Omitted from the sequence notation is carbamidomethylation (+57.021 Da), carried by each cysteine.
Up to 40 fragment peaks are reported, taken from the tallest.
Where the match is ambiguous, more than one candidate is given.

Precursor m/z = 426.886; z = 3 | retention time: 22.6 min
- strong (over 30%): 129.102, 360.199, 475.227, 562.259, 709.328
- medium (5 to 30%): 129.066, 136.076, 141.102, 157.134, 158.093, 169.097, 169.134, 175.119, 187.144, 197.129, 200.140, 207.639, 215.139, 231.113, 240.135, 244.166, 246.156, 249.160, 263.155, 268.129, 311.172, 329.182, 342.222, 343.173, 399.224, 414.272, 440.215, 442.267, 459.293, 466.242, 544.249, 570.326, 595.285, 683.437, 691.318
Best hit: AKEIQFSDNAR
Reliability: confident
Competing matches: none
Modified residues: none; Elemental formula: C54H87N17O19; Calculated mass: 1277.6364 Da; Bond coverage: 9 of 10; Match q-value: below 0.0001; Protein match: Chaperonin GroEL (groL, A0AA86AMM9); Location: 2-12; Taxon: Sulfurospirillum multivorans; Observed mass: 1277.636 Da; Stretches of unproven order: A1-K2
Fragment annotation:
y1	175.119
y2	246.156
y3	360.199
y4	475.227
y5	562.259
y6	709.328
b2	200.140
b3	329.182
b4	442.267
b5	570.326
y1-NH3	158.093
y3-NH3	343.173
y5-H2O	544.249
y6-H2O	691.318
b3-H2O	311.172
a4	414.272

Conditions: Species listed for the study: Sulfurospirillum multivorans and Sulfurospirillum cavolei NBRC 109482. Sample conditions: material: cells; extract: crude extract, short SDS gel cleanup. The digest was prepared with trypsin. Instrument = Orbitrap Fusion; fragmentation = HCD.